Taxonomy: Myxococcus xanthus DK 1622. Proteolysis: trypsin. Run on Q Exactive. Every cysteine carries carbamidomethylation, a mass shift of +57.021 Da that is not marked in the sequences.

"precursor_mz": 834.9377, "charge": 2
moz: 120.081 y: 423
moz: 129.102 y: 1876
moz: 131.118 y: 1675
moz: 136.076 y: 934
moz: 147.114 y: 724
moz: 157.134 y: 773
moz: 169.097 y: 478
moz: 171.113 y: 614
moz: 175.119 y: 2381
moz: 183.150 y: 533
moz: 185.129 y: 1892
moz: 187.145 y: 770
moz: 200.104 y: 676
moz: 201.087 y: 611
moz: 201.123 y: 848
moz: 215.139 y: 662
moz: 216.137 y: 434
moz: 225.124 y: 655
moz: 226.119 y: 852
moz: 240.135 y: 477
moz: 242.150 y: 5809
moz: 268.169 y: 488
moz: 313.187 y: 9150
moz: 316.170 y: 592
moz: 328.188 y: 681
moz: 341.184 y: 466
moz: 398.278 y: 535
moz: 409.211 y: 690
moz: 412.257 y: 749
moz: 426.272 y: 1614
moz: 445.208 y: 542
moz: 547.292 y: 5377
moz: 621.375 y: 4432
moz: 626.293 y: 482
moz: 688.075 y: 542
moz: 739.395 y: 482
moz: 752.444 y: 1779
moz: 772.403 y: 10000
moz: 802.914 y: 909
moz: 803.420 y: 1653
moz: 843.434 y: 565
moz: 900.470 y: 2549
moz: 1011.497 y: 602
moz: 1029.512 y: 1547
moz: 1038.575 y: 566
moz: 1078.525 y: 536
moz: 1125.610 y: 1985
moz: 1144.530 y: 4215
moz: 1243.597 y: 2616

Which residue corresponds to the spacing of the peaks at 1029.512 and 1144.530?
The distance between the peaks is 115.018, which fits the residue mass of aspartate (D), 115.027.

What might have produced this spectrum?
LQALVDEGAPGAPTAMK, 0.99

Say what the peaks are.
129.102	y1-H2O
147.114	y1
157.134	int. AL-CO
169.097	int. AP
185.129	int. AL
200.104	int. QA
225.124	b2-NH3
226.119	int. GAP
242.150	b2
313.187	b3
328.188	int. LVD
341.184	int. APTA
398.278	a4
412.257	int. QALV
426.272	b4
547.292	y5
772.403	y8
843.434	y9
900.470	y10
1011.497	y11-H2O
1029.512	y11
1144.530	y12
1243.597	y13

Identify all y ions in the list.
y1, y5, y8, y9, y10, y11, y12 and y13.

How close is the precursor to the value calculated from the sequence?
Using the theoretical m/z of 834.9349, one obtains an error of +3.3 ppm.

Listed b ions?
b2, b3 and b4.

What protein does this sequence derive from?
Transporter (MXAN_4903, Q1D2R3), residues 36 to 52.